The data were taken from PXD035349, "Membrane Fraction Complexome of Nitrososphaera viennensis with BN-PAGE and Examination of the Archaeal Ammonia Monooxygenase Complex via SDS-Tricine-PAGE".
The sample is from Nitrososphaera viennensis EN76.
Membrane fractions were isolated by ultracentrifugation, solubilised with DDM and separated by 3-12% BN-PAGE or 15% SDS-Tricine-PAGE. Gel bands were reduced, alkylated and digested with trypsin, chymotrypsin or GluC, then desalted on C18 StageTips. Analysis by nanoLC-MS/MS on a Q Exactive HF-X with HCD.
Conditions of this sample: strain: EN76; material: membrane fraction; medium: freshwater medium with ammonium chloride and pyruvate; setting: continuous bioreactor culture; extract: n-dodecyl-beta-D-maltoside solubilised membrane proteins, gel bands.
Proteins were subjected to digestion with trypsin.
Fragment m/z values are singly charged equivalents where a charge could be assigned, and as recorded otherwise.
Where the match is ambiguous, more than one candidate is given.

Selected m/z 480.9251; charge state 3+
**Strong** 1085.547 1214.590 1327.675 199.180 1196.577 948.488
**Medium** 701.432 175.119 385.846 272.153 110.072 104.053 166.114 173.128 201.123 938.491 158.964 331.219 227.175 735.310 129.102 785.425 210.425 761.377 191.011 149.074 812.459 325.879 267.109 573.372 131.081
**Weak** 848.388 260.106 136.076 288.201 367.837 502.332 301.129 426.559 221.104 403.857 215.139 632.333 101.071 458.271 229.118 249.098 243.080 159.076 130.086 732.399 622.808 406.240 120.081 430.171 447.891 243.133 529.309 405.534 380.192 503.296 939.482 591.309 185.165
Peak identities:
y1 175.119
y2 331.219
y2(2+) 166.114
y4(2+) 272.153
y6 785.425
y7 948.488
y8 1085.547
y9 1214.590
y9(3+) 405.534
y10 1327.675
b2 227.175
y9-18 1196.577
a2 199.180
int LE-28 215.139
int LE 243.133
int EH-18 249.098
int EH 267.109
int HY 301.129
int LEH 380.192
int EHY 430.171
imm H 110.072
imm Y 136.076
Shortlist:
- LLEHYIEPDRR (99%)
Mods: none
Elemental formula: C64H101N19O19
Monoisotopic mass: 1439.7521 Da
Precursor mass error: +0.9 ppm
Matched intensity: 58%
Cleavages seen: 8 of 10
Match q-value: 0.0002
Source protein: Uncharacterized protein (NVIE_029570, A0A060HQ36)
Taxon: Nitrososphaera viennensis
Precursor neutral mass: 1439.753 Da
Stretches of unproven order: I6-E7, P8-D9